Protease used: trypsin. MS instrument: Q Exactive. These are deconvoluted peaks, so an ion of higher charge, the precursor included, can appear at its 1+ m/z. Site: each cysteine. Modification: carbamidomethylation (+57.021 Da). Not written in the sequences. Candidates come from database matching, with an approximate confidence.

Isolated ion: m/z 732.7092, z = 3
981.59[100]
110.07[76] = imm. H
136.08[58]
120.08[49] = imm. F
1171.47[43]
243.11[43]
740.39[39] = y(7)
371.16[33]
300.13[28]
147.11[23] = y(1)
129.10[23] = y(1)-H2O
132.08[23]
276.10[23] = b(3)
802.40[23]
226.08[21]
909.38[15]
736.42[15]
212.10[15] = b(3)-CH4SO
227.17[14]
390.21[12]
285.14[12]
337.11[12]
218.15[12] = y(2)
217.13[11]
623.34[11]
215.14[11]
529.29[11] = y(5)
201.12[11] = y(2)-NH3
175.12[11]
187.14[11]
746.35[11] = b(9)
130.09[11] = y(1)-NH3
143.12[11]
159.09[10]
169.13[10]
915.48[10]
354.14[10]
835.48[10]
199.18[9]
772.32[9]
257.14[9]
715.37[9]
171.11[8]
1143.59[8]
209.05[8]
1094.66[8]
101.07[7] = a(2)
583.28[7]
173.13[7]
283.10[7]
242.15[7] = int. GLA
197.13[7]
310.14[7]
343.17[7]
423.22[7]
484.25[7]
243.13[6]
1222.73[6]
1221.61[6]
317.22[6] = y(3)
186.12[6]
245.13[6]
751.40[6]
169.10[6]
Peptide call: AGM(ox)ATGLAGLFLEAHPNPDVAK, highly likely
Calculated monoisotopic mass: 2195.1045 Da; Precursor mass error: +0.6 ppm; Intensity explained: 31%; Cleavages seen: 7 of 21; Order not fixed by the main ion series: A1-M3, A4-G9, L10-H15, P16-N17, P18-D19